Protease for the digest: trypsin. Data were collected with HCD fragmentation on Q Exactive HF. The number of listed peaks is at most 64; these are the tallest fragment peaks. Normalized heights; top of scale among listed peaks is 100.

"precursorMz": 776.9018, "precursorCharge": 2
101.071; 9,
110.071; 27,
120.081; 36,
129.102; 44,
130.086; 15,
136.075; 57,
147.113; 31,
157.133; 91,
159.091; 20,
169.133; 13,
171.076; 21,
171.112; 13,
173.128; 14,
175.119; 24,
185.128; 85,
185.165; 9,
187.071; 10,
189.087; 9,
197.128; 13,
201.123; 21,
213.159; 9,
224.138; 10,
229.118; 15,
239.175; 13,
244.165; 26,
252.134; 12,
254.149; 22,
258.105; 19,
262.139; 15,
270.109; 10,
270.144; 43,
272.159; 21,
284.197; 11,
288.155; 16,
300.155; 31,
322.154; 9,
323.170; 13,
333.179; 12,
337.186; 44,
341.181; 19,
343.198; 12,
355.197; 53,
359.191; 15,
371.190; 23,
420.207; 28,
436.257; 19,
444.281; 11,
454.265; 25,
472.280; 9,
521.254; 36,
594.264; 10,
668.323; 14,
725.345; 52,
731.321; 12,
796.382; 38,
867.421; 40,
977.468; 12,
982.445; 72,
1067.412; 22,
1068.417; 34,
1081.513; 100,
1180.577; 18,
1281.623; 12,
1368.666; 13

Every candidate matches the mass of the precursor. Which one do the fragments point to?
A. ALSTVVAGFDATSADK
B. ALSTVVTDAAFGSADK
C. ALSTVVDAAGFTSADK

It's C: ALSTVVDAAGFTSADK.

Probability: 90%
Peak identities: 120.081 is imm. F | 129.102 is y1-H2O | 130.086 is y1-NH3 | 147.113 is y1 | 157.133 is a2 | 171.076 is int. ST-H2O | 173.128 is int. LS-CO | 185.128 is b2 | 187.071 is int. DA | 189.087 is int. ST | 201.123 is int. LS | 244.165 is a3 | 254.149 is b3-H2O | 262.139 is y2 | 270.144 is int. STV-H2O | 272.159 is b3 | 288.155 is int. STV | 333.179 is y3 | 355.197 is b4-H2O | 420.207 is y4 | 444.281 is a5 | 454.265 is b5-H2O | 472.280 is b5 | 521.254 is y5 | 668.323 is y6 | 725.345 is y7 | 796.382 is y8 | 867.421 is y9 | 982.445 is y10 | 1081.513 is y11 | 1180.577 is y12 | 1281.623 is y13 | 1368.666 is y14